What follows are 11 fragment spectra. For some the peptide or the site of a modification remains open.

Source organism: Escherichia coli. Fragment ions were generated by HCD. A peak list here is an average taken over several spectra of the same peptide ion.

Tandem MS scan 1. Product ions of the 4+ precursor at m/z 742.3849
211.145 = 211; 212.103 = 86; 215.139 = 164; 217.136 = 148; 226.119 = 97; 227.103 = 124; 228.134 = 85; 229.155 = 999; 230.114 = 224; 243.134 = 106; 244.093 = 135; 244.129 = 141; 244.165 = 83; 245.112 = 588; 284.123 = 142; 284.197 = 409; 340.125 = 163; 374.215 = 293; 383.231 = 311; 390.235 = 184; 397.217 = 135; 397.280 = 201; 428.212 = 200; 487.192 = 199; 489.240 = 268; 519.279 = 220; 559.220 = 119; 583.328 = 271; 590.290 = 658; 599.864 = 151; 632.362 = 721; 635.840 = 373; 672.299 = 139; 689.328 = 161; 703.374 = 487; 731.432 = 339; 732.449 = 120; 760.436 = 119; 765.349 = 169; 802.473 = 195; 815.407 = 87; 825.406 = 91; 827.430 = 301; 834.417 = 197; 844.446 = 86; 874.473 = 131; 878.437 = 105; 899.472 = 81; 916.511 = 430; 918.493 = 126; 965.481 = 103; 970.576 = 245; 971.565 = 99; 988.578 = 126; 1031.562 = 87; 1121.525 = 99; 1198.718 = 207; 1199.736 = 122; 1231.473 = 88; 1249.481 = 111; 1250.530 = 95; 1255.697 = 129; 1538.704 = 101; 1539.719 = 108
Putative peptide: GLILIAAN[Deamidated]YEQLKPYIDDTMLTDAQR
Est. probability: 0.90
Other candidates: none close
Mods: deamidation on N8; Calculated monoisotopic mass: 2965.5107 Da
Peak annotations: 590.290 -> y_5 | 703.374 -> y_6 | 284.197 -> b_3 | 374.215 -> y_3 | 489.240 -> y_4 | 397.280 -> b_4 | 834.417 -> y_7 | 1539.719 -> y_13 isotope | 1538.704 -> y_13

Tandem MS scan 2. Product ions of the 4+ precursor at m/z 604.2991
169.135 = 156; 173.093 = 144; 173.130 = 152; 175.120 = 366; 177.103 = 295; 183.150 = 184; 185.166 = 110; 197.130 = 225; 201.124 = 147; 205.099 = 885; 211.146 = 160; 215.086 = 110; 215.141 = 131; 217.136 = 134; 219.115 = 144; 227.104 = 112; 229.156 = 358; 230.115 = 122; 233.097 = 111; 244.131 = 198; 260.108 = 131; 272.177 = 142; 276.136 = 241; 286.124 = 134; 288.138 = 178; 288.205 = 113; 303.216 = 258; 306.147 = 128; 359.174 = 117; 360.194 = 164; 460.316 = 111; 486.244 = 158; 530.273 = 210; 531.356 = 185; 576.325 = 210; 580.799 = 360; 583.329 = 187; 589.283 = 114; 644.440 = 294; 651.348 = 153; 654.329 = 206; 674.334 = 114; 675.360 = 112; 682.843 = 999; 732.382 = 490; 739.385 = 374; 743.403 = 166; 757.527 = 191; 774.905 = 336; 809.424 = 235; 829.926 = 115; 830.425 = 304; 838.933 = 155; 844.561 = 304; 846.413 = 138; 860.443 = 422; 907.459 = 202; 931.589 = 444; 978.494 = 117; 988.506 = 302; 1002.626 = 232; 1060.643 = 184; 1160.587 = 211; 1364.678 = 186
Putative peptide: GVMTAFMQALGFTAQQGGWEKR
Est. probability: 0.98
Other candidates: none close
Mods: none; Calculated monoisotopic mass: 2413.1671 Da
Peak annotations: 682.843 -> y_12++ | 205.099 -> int(GF) | 732.382 -> y_6 | 860.443 -> y_7 | 739.385 -> y_13++ | 175.120 -> y_1 | 580.799 -> y_10++ | 774.905 -> y_14++ | 830.425 -> y_15-NH3++ | 988.506 -> y_8 | 177.103 -> int(GF-CO) | 303.216 -> y_2 | 1160.587 -> y_10 | 530.273 -> y_9++ | 654.329 -> y_11++ | 1364.678 -> y_12 | 288.138 -> b_3 | 486.244 -> y_8-NH3++ | 838.933 -> y_15++ | 219.115 -> int(AF) | 173.093 -> int(TA) | 260.108 -> int(MQ) | 306.147 -> int(GFT) | 829.926 -> y_15-H2O++ | 589.283 -> b_6-H2O | 674.334 -> y_12-NH3++ | 675.360 -> y_5 | 233.097 -> int(MT) | 215.086 -> int(MT-H2O)

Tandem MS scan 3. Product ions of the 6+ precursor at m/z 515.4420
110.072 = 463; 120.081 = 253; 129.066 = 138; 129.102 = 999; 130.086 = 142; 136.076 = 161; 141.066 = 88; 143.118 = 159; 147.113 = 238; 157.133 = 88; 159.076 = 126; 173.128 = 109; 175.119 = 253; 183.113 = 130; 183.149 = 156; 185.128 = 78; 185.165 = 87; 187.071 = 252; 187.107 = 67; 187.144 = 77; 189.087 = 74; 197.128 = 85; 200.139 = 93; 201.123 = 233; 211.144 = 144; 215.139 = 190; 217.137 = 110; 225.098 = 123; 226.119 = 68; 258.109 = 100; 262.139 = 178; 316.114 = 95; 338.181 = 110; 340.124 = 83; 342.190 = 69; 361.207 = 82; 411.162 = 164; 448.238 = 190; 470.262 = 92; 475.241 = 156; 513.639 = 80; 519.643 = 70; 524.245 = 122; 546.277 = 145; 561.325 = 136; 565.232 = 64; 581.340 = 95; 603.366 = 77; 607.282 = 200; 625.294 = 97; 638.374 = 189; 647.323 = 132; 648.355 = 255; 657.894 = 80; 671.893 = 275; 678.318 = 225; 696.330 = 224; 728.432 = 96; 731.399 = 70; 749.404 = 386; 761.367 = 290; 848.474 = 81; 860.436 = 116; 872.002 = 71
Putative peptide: GQRPAKPLLLMHITQGVAGEEVN[Deamidated]TAHYR
Est. probability: 0.80
Other candidates: GQRPAKPLLLMHITQ[Deamidated]GVAGEEVNTAHYR [0.05]
Peak annotations, taking the likeliest candidate: 110.072 -> immonium H | 671.893 -> b_12++ | 175.119 -> y_1 | 638.374 -> b_6 | 136.076 -> immonium Y | 475.241 -> y_3 | 546.277 -> y_4 | 647.323 -> y_5 | 338.181 -> y_2 | 258.109 -> int(AGE) | 728.432 -> b_13++ | 316.114 -> int(GEE) | 581.340 -> b_16+++ | 603.366 -> b_11++ | 519.643 -> b_14+++ | 342.190 -> b_3

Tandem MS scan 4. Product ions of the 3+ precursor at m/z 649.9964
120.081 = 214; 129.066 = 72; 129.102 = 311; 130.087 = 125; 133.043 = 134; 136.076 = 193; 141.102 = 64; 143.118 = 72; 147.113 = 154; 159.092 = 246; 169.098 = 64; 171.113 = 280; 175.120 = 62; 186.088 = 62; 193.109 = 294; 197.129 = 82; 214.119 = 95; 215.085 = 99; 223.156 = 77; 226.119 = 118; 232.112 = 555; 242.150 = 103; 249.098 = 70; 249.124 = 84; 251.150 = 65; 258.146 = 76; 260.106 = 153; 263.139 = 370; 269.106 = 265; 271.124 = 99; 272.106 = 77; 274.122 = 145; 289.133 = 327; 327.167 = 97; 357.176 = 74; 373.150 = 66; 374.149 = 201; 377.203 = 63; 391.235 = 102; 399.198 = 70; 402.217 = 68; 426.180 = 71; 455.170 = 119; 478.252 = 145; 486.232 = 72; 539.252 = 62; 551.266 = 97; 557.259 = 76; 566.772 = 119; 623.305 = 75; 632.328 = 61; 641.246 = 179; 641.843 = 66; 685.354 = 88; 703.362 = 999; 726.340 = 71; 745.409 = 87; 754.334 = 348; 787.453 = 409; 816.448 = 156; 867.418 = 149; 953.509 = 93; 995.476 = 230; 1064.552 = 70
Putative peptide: HMADWLIQHIPQTTEK
Est. probability: 0.99
Other candidates: none close
Mods: none; Calculated monoisotopic mass: 1946.9673 Da
Peak annotations: 703.362 -> y_6 | 754.334 -> b_6 | 129.102 -> y_1-H2O | 269.106 -> b_2 | 159.092 -> immonium W | 995.476 -> b_8 | 641.246 -> b_5 | 816.448 -> y_7 | 147.113 -> y_1 | 867.418 -> b_7 | 478.252 -> y_4 | 130.087 -> y_1-NH3 | 455.170 -> b_4 | 566.772 -> b_9++ | 327.167 -> int(PQT) | 953.509 -> y_8 | 685.354 -> y_6-H2O | 258.146 -> y_2-H2O | 557.259 -> int(PQTTE) | 486.232 -> int(ADWL) | 726.340 -> a_6 | 373.150 -> int(ADW) | 377.203 -> y_3

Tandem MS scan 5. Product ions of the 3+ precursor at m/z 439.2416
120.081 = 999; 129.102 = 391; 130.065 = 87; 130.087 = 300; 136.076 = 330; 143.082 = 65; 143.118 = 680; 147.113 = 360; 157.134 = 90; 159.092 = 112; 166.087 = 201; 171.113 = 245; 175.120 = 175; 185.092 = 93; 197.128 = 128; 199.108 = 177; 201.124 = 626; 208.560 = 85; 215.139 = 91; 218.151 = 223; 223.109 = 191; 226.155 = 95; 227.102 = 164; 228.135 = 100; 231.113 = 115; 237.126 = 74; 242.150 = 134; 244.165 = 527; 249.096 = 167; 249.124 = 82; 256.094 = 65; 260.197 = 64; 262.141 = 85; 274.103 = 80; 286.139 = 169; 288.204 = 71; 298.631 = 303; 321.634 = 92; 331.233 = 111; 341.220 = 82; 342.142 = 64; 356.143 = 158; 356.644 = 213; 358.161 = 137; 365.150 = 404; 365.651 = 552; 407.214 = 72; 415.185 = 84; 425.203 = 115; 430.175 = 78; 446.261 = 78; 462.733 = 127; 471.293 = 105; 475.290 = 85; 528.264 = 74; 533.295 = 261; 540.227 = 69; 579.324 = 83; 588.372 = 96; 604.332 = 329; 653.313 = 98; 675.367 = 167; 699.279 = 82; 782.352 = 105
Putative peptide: GLDIELAASDLAK
Est. probability: 0.99
Other candidates: none close
Mods: none; Calculated monoisotopic mass: 1314.7031 Da
Peak annotations: 143.118 -> a_2 | 201.124 -> y_2-NH3 | 129.102 -> y_1-H2O | 147.113 -> y_1 | 604.332 -> y_6 | 130.087 -> y_1-NH3 | 533.295 -> y_5 | 171.113 -> b_2 | 218.151 -> y_2 | 286.139 -> b_3 | 675.367 -> y_7 | 358.161 -> int(DIE) | 331.233 -> y_3 | 274.103 -> int(ASD) | 446.261 -> y_4 | 528.264 -> b_5 | 256.094 -> int(ASD-H2O)

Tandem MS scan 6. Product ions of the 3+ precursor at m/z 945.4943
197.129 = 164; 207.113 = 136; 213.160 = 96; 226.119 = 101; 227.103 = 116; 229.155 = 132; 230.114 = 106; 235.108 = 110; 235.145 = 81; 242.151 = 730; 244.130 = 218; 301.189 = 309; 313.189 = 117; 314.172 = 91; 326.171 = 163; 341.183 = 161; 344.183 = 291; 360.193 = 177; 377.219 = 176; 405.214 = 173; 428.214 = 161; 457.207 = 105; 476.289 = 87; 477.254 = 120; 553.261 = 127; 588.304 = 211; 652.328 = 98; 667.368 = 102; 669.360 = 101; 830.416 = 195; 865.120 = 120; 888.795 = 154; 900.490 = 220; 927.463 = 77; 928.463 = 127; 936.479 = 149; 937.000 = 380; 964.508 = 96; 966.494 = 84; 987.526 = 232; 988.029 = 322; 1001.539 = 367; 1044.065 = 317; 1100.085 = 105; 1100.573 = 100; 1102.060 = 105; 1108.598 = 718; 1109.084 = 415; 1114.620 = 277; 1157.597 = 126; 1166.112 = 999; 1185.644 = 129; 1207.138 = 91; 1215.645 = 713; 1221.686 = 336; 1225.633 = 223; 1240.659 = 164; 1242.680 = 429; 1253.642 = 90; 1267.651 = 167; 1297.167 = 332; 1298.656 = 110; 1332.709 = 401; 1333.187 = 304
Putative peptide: GLAYVDELTPEQIREYRGTLTQPGK
Est. probability: 0.90
Other candidates: none close
Mods: none; Calculated monoisotopic mass: 2833.4610 Da
Peak annotations: 1166.112 -> y_20++ | 242.151 -> b_3 | 1108.598 -> y_19++ | 1215.645 -> y_21++ | 1109.084 -> y_19++ isotope | 1332.709 -> y_23++ | 937.000 -> y_16++ | 1297.167 -> y_22++ | 988.029 -> y_17++ isotope | 1044.065 -> y_18++ | 301.189 -> y_3 | 344.183 -> int(ELT) | 987.526 -> y_17++ | 377.219 -> a_4 | 405.214 -> b_4 | 1267.651 -> b_22++ | 326.171 -> int(ELT-H2O) | 888.795 -> y_23+++ | 207.113 -> int(AY-CO) | 1157.597 -> y_20-NH3++ | 865.120 -> y_22+++ | 313.189 -> y_6-H2O++ | 227.103 -> int(PE) | 235.108 -> int(AY) | 230.114 -> int(TQ) | 1100.085 -> y_19-NH3++ | 226.119 -> int(QP) | 1100.573 -> y_19-NH3++ isotope | 1207.138 -> y_21-NH3++

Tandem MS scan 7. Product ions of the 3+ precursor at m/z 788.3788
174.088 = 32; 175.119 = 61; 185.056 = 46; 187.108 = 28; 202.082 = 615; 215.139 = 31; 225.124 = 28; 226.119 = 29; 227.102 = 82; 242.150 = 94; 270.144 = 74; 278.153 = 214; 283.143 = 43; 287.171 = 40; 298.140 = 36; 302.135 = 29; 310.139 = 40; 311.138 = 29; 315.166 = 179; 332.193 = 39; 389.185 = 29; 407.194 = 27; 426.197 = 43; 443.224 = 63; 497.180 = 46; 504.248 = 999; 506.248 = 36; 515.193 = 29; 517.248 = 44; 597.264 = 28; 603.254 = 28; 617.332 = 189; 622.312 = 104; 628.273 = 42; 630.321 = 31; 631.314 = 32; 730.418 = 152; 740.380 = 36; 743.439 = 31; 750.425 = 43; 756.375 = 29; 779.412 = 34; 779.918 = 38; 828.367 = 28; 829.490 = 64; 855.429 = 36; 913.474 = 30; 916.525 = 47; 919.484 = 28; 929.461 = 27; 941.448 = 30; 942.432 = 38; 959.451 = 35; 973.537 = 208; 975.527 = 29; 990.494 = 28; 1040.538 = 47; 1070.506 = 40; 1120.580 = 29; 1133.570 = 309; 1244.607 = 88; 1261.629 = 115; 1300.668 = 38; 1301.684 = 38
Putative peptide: GN[Deamidated]DIETRSN[Deamidated]IQC[Carbamidomethyl]GSVLLPEMK
Est. probability: 0.95
Other candidates: none close
Mods: deamidation on N2, deamidation on N9 and carbamidomethylation on C12; Calculated monoisotopic mass: 2362.1145 Da
Peak annotations: 504.248 -> y_4 | 1133.570 -> y_10 | 278.153 -> y_2 | 973.537 -> y_9 | 617.332 -> y_5 | 730.418 -> y_6 | 1261.629 -> y_11 | 622.312 -> y_11-H2O++ | 242.150 -> int(IQ) | 1244.607 -> y_11-NH3 | 227.102 -> int(PE) | 829.490 -> y_7 | 916.525 -> y_8 | 631.314 -> y_11++ | 389.185 -> y_3-H2O | 187.108 -> int(SV) | 407.194 -> y_3

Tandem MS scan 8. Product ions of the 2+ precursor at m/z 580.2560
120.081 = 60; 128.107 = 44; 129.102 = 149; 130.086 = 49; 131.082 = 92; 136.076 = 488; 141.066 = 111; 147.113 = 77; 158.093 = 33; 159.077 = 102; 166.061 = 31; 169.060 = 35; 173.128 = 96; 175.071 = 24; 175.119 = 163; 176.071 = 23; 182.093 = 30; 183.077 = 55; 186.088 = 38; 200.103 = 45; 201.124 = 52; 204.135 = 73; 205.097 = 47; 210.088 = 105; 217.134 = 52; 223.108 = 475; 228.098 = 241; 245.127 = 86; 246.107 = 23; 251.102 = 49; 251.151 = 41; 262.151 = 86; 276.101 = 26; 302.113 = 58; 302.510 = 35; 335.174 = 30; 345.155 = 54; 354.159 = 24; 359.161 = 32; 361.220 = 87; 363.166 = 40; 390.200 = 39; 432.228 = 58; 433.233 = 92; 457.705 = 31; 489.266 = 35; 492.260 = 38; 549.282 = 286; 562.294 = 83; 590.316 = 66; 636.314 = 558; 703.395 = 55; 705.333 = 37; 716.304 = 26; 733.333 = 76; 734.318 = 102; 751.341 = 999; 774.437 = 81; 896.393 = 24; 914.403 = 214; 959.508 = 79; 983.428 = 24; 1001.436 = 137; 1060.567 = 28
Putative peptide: GTSYN[Deamidated]SGMVSR
Est. probability: 0.99
Other candidates: none close
Mods: deamidation on N5; Calculated monoisotopic mass: 1158.4975 Da
Peak annotations: 751.341 -> y_7 | 636.314 -> y_6 | 136.076 -> immonium Y | 223.108 -> int(SY-CO) | 549.282 -> y_5 | 228.098 -> b_3-H2O | 914.403 -> y_8 | 175.119 -> y_1 | 1001.436 -> y_9 | 141.066 -> b_2-H2O | 159.077 -> b_2 | 734.318 -> y_7-NH3 | 131.082 -> a_2 | 361.220 -> y_3 | 262.151 -> y_2 | 245.127 -> y_2-NH3 | 733.333 -> y_7-H2O | 251.102 -> int(SY) | 492.260 -> y_4 | 158.093 -> y_1-NH3 | 457.705 -> y_8++ | 276.101 -> int(SGM) | 896.393 -> y_8-H2O | 983.428 -> y_9-H2O | 246.107 -> b_3

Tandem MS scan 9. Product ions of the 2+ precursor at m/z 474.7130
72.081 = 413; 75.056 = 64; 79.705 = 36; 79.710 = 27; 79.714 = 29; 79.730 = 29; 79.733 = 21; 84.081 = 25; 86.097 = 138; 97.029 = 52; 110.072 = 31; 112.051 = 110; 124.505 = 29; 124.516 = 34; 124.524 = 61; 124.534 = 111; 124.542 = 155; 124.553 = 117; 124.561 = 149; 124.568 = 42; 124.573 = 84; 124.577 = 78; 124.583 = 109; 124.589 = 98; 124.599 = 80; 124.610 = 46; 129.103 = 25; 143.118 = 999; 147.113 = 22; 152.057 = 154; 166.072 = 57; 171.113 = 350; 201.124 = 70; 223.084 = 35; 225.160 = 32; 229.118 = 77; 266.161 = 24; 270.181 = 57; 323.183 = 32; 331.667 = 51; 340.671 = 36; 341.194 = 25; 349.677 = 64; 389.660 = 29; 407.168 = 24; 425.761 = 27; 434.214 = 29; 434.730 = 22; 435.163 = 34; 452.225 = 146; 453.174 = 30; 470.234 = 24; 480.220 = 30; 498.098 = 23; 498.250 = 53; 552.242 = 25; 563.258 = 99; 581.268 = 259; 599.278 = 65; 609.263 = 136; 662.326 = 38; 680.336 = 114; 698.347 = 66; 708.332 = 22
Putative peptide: GIVEEGH[Phospho]K
Est. probability: 0.90
Other candidates: none close
Mods: phosphorylation on H7; Calculated monoisotopic mass: 947.4114 Da
Peak annotations: 143.118 -> a_2 | 72.081 -> immonium V | 171.113 -> b_2 | 86.097 -> immonium L/I | 270.181 -> b_3 | 110.072 -> immonium H | 389.660 -> y_6++ | 84.081 -> immonium K-NH3 | 129.103 -> y_1-H2O | 147.113 -> y_1

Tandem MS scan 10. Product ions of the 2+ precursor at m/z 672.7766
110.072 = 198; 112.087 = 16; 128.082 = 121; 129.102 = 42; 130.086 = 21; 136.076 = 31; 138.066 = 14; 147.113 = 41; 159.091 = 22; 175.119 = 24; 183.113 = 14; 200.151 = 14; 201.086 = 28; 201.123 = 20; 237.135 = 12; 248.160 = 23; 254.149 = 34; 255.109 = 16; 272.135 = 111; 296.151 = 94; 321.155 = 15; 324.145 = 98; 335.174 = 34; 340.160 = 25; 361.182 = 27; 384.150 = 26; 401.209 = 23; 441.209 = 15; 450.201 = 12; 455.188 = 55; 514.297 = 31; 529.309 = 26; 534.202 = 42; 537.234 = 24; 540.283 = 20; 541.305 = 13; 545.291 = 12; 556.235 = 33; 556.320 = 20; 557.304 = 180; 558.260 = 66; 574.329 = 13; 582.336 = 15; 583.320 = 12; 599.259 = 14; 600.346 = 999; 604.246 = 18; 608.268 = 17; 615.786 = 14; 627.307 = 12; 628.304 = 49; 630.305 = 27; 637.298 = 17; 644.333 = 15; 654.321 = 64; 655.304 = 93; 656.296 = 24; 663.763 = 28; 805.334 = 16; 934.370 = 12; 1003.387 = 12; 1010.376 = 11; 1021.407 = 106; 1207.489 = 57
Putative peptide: HWSEMHSDGMK
Est. probability: 0.99
Other candidates: none close
Mods: none; Calculated monoisotopic mass: 1343.5387 Da
Peak annotations: 110.072 -> immonium H | 1021.407 -> y_9 | 324.145 -> b_2 | 296.151 -> a_2 | 1207.489 -> y_10 | 129.102 -> y_1-H2O | 534.202 -> b_9++ | 147.113 -> y_1 | 335.174 -> y_3 | 537.234 -> y_5 | 159.091 -> immonium W | 130.086 -> y_1-NH3 | 604.246 -> y_10++ | 805.334 -> y_7 | 1003.387 -> y_9-H2O | 450.201 -> y_4 | 934.370 -> y_8 | 1010.376 -> b_8

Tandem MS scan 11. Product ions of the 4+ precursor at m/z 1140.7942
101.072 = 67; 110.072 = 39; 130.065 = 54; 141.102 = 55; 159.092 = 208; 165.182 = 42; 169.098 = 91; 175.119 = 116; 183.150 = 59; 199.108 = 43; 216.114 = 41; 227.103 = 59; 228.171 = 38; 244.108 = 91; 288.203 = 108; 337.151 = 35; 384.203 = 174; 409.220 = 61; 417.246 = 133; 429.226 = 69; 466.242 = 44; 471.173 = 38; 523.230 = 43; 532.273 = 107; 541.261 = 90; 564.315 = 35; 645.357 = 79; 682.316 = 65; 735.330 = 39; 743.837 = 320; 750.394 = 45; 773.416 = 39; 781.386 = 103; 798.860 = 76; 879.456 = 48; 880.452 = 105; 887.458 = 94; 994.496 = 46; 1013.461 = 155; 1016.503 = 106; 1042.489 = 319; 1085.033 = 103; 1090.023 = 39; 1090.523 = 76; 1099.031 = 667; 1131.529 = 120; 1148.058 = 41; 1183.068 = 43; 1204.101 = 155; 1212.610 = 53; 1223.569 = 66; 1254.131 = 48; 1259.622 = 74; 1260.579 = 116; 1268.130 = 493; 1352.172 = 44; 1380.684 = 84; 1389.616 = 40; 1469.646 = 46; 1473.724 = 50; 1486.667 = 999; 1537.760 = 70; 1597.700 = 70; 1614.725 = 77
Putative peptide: GITHGSEVVNGGDLAFDREEIPLQPAGWQPEEDENQLDELR
Est. probability: 0.99
Other candidates: none close
Mods: none; Calculated monoisotopic mass: 4559.1477 Da
Peak annotations: 1486.667 -> y_12 | 1099.031 -> b_21++ | 1268.130 -> b_24++ | 743.837 -> y_12++ | 1042.489 -> b_20++ | 159.092 -> immonium W | 1013.461 -> y_17++ | 1204.101 -> b_23++ | 417.246 -> y_3 | 1131.529 -> y_9 | 1260.579 -> y_10 | 175.119 -> y_1 | 288.203 -> y_2 | 532.273 -> y_4 | 1016.503 -> y_8 | 880.452 -> b_9 | 781.386 -> b_8 | 887.458 -> y_7 | 169.098 -> int(PA) | 244.108 -> int(GW) | 1380.684 -> b_27++ | 645.357 -> y_5 | 1614.725 -> y_13 | 798.860 -> y_13-H2O++ | 1090.523 -> b_12-H2O | 1259.622 -> b_24-NH3++ | 1537.760 -> b_29++ | 1597.700 -> y_13-NH3 | 101.072 -> immonium Q | 1223.569 -> b_13 | 682.316 -> b_7 | 409.220 -> b_4 | 227.103 -> int(PE) | 141.102 -> int(PA-CO) | 1473.724 -> b_28++ | 994.496 -> b_10 | 1469.646 -> y_12-NH3 | 466.242 -> b_5 | 1352.172 -> b_26++ | 199.108 -> int(PE-CO) | 216.114 -> int(GW-CO) | 1389.616 -> y_11 | 1090.023 -> b_21-H2O++ | 110.072 -> immonium H | 773.416 -> y_6 | 735.330 -> y_12-NH3++ | 471.173 -> int(PEED) | 564.315 -> int(PLQPAG)